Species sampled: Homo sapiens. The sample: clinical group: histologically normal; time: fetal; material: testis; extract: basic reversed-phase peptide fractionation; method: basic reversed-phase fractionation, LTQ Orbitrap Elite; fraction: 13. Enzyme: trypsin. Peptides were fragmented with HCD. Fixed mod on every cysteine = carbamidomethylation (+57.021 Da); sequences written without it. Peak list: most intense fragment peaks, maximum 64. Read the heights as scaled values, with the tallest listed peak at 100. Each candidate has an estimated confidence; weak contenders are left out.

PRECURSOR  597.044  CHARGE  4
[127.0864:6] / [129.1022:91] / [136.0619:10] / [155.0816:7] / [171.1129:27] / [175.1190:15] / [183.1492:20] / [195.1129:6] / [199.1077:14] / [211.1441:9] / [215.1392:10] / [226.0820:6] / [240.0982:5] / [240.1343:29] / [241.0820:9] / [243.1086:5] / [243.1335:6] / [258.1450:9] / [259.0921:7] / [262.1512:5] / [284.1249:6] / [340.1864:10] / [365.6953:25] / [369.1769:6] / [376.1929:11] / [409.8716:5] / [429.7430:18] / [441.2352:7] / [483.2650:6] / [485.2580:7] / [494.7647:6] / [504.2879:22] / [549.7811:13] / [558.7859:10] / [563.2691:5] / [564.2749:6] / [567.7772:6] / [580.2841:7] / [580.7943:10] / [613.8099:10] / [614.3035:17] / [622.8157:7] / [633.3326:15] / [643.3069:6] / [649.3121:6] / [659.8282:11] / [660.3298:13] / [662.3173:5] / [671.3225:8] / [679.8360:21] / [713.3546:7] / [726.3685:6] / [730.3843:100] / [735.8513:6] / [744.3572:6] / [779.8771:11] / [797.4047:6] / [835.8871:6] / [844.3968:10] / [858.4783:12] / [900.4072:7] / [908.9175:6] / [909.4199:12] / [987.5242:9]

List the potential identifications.
TPLEKEEAENQEEKPEKNSR [confident, 99%]

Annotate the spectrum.
y6	730.3843
int(EK-H2O)	240.1343
a2	171.1129
y6 2+	365.6953
y4	504.2879
y11 2+	679.8360
int(PL-CO)	183.1492
y7 2+	429.7430
y10-NH3 2+	614.3035
y5	633.3326
y1	175.1190
b2	199.1077
y9-H2O 2+	549.7811
y15 2+ isotope	909.4199
y7	858.4783
y13 2+	779.8771
y3	376.1929
y14 2+	844.3968
y9 2+	558.7859
int(LE-CO)	215.1392
int(PLE)	340.1864
y10-H2O 2+	613.8099
int(PL)	211.1441
int(EK)	258.1450
y8	987.5242
int(EE-H2O)	241.0820
y11-NH3 2+	671.3225
b4	441.2352
y10 2+	622.8157
y8-H2O 2+	485.2580
y6-NH3	713.3546
int(EE)	259.0921
y15-NH3 2+	900.4072
y12-NH3 2+	735.8513
y15 2+	908.9175
int(PLEKEE)	726.3685
y12 2+	744.3572
int(LE)	243.1335
y14-NH3 2+	835.8871
y2	262.1512
y14 3+	563.2691
int(NQ)	243.1086

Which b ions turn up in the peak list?
b2 and b4.

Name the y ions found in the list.
y1, y2, y3, y4, y5, y6, y7, y8, y9, y10, y11, y12, y13, y14 and y15.

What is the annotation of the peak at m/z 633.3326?
Peak m/z 633.3326 -> y5: the last 5 residues (EKNSR), charge 1+.

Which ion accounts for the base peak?
mz=730.3843; ion=y6; description=the last 6 residues (PEKNSR), charge 1+